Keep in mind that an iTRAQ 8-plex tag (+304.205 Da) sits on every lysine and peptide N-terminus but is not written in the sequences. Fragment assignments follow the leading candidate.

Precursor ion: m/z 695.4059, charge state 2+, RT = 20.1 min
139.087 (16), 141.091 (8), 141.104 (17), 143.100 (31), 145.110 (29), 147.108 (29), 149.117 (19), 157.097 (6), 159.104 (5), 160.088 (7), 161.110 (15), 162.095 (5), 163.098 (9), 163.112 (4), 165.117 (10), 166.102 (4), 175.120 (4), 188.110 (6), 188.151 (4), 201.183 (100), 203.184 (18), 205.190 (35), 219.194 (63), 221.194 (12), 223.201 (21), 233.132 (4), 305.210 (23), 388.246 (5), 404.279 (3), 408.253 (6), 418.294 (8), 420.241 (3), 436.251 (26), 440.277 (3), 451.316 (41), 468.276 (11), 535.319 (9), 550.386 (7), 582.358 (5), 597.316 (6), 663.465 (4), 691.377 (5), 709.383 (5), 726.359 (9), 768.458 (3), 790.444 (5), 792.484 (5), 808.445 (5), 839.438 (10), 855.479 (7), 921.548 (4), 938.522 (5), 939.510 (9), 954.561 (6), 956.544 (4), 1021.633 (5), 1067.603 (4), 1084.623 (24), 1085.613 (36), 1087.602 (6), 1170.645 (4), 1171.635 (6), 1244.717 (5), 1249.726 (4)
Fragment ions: {"451.316": "y1+", "582.358": "y2+", "768.458": "y4+", "855.479": "y5+", "954.561": "y6+", "436.251": "b1+", "535.319": "b2+", "709.383": "b4+", "808.445": "b5+", "691.377": "b4-H2O+", "790.444": "b5-H2O+", "408.253": "a1+", "305.210": "cleaved tag"}
Putative peptide: MVSSVMK - firm
Mods: only the fixed ones
Monoisotopic mass: 1388.7981 Da
Bond coverage: 6 of 6
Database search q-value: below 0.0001
Observed mass: 1388.797 Da
Order taken from the database: none

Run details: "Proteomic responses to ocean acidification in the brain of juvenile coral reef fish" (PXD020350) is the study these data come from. The sample derives from Acanthochromis polyacanthus. Conditions of this sample: material: whole brain; time: juvenile, 5 weeks old; extract: protein, tryptic peptides, SCX fractionated; mixed channels: control and elevated CO2 (short-term, long-term, inter-generational) for sensitive and tolerant parental phenotypes. The digesting enzyme was trypsin. Tandem mass spectra were obtained on Q Exactive HF.